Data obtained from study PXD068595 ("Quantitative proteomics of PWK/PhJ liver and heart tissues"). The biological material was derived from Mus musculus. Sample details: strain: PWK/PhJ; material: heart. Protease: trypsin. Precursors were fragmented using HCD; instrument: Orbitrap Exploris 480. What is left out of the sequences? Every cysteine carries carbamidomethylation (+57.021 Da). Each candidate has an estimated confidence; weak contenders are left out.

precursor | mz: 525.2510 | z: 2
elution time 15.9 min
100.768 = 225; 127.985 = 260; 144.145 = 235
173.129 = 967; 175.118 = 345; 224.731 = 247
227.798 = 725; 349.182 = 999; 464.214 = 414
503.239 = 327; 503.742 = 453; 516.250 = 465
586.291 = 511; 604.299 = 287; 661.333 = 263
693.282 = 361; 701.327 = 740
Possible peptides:
  TVRNDN[Deamidated]SSR: 95%
Mass error: -2.2 ppm
Bond coverage: 4 of 8
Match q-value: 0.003
Neutral mass: 1048.487 Da
Matched peaks:
173.13 a2
175.12 y1
349.18 y3
464.21 y4
516.25 p-H2O++
586.29 b5
693.28 y6
701.33 b6